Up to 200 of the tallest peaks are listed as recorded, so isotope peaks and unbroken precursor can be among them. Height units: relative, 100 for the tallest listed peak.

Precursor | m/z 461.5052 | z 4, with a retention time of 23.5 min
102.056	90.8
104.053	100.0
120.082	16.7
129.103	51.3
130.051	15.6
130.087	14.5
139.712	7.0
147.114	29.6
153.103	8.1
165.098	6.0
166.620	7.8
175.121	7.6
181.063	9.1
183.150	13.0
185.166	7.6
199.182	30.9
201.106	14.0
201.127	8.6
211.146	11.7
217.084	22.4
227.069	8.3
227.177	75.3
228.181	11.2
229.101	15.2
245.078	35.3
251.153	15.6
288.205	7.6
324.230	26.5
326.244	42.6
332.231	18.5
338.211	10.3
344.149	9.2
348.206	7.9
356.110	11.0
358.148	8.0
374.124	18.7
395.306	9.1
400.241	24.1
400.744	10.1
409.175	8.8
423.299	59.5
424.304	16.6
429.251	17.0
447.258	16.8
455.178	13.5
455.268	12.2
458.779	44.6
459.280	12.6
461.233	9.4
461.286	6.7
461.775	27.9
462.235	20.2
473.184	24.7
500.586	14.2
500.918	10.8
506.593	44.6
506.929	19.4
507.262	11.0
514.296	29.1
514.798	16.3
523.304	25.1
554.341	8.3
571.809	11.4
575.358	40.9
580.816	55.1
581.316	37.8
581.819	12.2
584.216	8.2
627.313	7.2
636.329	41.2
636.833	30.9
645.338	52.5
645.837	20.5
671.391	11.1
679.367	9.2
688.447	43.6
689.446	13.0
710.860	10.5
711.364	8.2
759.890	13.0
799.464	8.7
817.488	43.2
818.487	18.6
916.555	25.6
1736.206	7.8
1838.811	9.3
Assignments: 147.114 -> y1 +K, 332.231 -> y3 +GK, 166.620 -> y3++, 447.258 -> y4 +D, 575.358 -> y5 +K, 688.447 -> y6 +I, 817.488 -> y7 +E, 916.555 -> y8 +V, 458.779 -> y8++, 523.304 -> y9++ +E, 580.816 -> y10++ +D, 645.338 -> y11++ +E, 710.860 -> y12++ +M, 506.593 -> y13+++ +P, 227.177 -> b2 +IL, 326.244 -> b3 +V, 423.299 -> b4 +P, 554.341 -> b5 +M, 129.103 -> y1-H2O, 130.087 -> y1-NH3, 429.251 -> y4-H2O, 799.464 -> y7-H2O, 400.241 -> y7-H2O++, 514.296 -> y9-H2O++, 571.809 -> y10-H2O++, 636.329 -> y11-H2O++, 199.182 -> a2, 395.306 -> a4, 201.106 -> int(PM-CO), 217.084 -> int(ED-CO), 227.069 -> int(ED-H2O), 229.101 -> int(PM), 245.078 -> int(ED), 344.149 -> int(DEV), 356.110 -> int(EDE-H2O), 358.148 -> int(PME), 374.124 -> int(EDE), 102.056 -> E immonium, 104.053 -> M immonium, 228.181 -> b2 iso1, 400.744 -> y7-H2O++ iso1, 424.304 -> b4 iso1, 459.280 -> y8++ iso1, 506.929 -> y13+++ iso1, 507.262 -> y13+++ iso2, 514.798 -> y9-H2O++ iso1, 581.316 -> y10++ iso1, 581.819 -> y10++ iso2, 636.833 -> y11-H2O++ iso1, 645.837 -> y11++ iso1, 689.446 -> y6 iso1, 711.364 -> y12++ iso1, 818.487 -> y7 iso1
Top candidate: ILVPMEDEVEIKDGKK
Estimated confidence: 99%
Formula: C81H139N19O27S | Calculated monoisotopic mass: 1841.9809 Da | Precursor mass error: +5.9 ppm | Bond coverage: 13 of 15 | From protein: Transcription termination/antitermination protein NusG (nusG, A0A1M6LZQ8) | Location: 42-57 | Neutral mass: 1841.992 Da

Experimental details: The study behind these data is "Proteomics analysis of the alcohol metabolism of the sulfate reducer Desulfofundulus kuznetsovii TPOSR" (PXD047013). Sample from Desulfofundulus sp. TPOSR. Experimental condition: strain: TPOSR (DSM 110707); genome: GCF_011393055.1; material: cells; treatment: methanol (20 mM) as electron donor; time: mid-exponential phase. Digestion: trypsin. The instrument in this experiment was Orbitrap Exploris 480; ions were fragmented by HCD.